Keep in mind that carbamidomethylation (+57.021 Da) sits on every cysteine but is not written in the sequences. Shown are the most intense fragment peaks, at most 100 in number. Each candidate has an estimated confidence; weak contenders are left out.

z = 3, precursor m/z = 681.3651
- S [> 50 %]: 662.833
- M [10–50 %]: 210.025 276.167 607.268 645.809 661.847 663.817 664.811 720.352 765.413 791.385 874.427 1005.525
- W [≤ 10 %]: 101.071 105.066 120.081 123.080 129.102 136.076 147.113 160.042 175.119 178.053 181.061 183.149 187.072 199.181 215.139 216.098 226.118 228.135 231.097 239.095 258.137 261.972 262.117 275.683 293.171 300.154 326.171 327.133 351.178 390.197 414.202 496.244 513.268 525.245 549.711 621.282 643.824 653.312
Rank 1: ADLNVPLDKATLAITDDTR
Reliability: very strong, 99%
Modifications: none | Chemical formula: C87H148N24O32 | Precursor mass error: +2.1 ppm | Matched intensity: 24% | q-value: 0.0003 | Precursor neutral mass: 2041.073 Da | Order not fixed by the main ion series: A1-D2, P6-A10, T11-L12, T15-D17
Ion assignments:
y7	791.385
y5	607.268
y14^2	765.413
y6	720.352
y2	276.167
y9	1005.525
b4	414.202
b5	513.268
b5-NH3	496.244
y1	175.119
int. PLD	326.171
b3	300.154
b2	187.072

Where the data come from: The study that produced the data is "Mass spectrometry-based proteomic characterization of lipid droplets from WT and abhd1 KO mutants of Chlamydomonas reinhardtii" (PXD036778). The sample comes from Chlamydomonas reinhardtii. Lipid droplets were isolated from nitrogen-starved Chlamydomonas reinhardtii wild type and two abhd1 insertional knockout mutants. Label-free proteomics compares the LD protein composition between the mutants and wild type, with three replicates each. Conditions of this sample: material: isolated lipid droplets; treatment: nitrogen starvation; genotype: abhd1-1 knockout. Proteins were cut into peptides with trypsin. The peptides were measured on Q Exactive HF.